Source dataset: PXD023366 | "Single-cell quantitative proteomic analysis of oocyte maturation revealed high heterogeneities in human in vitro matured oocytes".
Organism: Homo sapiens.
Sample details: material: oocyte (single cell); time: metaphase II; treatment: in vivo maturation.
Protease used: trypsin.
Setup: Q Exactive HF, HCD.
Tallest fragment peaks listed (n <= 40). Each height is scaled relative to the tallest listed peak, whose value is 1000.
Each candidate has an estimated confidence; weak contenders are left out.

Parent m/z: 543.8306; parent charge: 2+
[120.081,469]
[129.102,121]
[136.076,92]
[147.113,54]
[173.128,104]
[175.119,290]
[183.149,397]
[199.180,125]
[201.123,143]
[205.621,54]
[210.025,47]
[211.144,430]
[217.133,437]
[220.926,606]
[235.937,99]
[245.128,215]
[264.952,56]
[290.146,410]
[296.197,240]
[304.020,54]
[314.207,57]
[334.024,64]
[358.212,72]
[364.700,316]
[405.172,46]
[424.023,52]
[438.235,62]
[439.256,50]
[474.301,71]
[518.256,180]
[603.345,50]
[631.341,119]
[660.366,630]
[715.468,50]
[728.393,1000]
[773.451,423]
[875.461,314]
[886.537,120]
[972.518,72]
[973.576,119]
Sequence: LSIIGEVLSR
Probability correct: 99%
Modified residues: none
Calculated mass: 1085.6445 Da
Precursor error: +2.0 ppm
Explained intensity: 28%
Bond coverage: 7 of 9
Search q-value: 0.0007
From protein: Mitofusin-1 (MFN1, Q8IWA4)
Residues: 64-73
Species: Homo sapiens
Neutral mass: 1085.647 Da
Order not fixed by the main ion series: V7-S9
Fragment assignments:
[120.081,469] (none)
[129.102,121] (none)
[136.076,92] (none)
[147.113,54] (none)
[173.128,104] (a2)
[175.119,290] (y1)
[183.149,397] (none)
[199.180,125] (none)
[201.123,143] (b2)
[205.621,54] (none)
[210.025,47] (none)
[211.144,430] (none)
[217.133,437] (none)
[220.926,606] (none)
[235.937,99] (none)
[245.128,215] (none)
[264.952,56] (none)
[290.146,410] (none)
[296.197,240] (b3-H2O)
[304.020,54] (none)
[314.207,57] (b3)
[334.024,64] (none)
[358.212,72] (y3-NH3)
[364.700,316] (none)
[405.172,46] (none)
[424.023,52] (none)
[438.235,62] (none)
[439.256,50] (none)
[474.301,71] (y4)
[518.256,180] (none)
[603.345,50] (y5)
[631.341,119] (none)
[660.366,630] (y6)
[715.468,50] (none)
[728.393,1000] (none)
[773.451,423] (y7)
[875.461,314] (none)
[886.537,120] (y8)
[972.518,72] (none)
[973.576,119] (y9)
Another precursor seems to contribute: LPFPIIDDR [z=2] - b2 211.144, y2 290.146, y3 405.172, y4 518.256, y5 631.341, y6 728.393, y7 875.461, y8 972.518